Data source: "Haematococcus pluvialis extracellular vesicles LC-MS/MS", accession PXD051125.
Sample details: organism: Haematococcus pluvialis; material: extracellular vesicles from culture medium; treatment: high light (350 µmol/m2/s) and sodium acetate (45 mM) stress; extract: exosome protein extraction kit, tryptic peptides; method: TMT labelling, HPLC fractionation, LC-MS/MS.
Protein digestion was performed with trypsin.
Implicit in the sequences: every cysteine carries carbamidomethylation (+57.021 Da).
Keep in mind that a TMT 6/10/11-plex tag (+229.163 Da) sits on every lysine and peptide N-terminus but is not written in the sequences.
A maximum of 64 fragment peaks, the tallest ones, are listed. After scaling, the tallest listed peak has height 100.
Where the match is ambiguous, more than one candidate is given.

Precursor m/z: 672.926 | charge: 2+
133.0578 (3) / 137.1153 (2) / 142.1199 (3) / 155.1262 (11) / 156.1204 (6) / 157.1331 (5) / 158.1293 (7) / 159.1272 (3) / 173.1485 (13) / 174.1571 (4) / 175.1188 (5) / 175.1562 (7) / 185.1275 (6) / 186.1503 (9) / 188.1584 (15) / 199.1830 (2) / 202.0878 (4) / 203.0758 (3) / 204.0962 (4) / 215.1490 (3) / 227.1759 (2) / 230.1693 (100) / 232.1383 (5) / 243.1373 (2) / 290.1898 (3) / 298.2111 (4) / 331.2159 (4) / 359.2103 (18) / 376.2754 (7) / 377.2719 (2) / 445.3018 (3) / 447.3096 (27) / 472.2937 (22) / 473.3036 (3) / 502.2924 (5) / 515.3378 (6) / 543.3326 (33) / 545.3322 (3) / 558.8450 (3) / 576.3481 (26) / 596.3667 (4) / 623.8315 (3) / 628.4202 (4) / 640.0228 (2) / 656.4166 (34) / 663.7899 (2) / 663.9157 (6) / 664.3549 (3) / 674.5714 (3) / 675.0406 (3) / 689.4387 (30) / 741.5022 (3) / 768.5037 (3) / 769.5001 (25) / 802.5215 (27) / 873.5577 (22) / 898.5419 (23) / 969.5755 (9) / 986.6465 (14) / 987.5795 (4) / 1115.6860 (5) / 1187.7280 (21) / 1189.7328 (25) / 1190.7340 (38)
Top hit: ELALLEAK [99%]
PTMs: only the fixed ones; Monoisotopic mass: 1343.8430 Da; Backbone bonds with an ion: 7 of 7; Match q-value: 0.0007
Fragment annotation:
* 157.13 = LA-28 internal
* 185.13 = LA internal
* 227.18 = LL internal
* 230.17 = whole tag
* 298.21 = LAL internal
* 331.22 = a1
* 359.21 = b1
* 376.28 = y1
* 447.31 = y2
* 472.29 = b2
* 515.34 = a3
* 543.33 = b3
* 576.35 = y3
* 628.42 = a4
* 656.42 = b4
* 663.92 = precursor-18^2
* 689.44 = y4
* 741.50 = a5
* 769.50 = b5
* 802.52 = y5
* 873.56 = y6
* 898.54 = b6
* 969.58 = b7
* 986.65 = y7